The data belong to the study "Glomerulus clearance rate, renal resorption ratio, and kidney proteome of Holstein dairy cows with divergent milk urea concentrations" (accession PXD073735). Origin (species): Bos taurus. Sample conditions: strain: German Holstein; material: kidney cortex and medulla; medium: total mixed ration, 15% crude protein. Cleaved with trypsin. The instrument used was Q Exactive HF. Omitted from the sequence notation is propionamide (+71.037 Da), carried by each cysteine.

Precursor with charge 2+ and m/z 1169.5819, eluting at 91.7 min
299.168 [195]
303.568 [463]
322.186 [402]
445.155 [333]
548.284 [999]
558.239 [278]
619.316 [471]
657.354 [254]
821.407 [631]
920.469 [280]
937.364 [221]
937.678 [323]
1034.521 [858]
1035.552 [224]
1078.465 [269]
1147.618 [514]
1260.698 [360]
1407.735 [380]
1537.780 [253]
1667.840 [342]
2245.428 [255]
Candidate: DDVDILMEFLLNVTTAPEFR
Match probability: 99%
Other candidates: none close
Calculated mass: 2337.1562 Da
Bond coverage: 11 of 19
Observed mass: 2337.149 Da
Assignments:
322.186,y(2)
548.284,y(4)
619.316,y(5)
821.407,y(7)
920.469,y(8)
1034.521,y(9)
1147.618,y(10)
1260.698,y(11)
1667.840,y(14)
445.155,b(4)
558.239,b(5)
1078.465,b(9)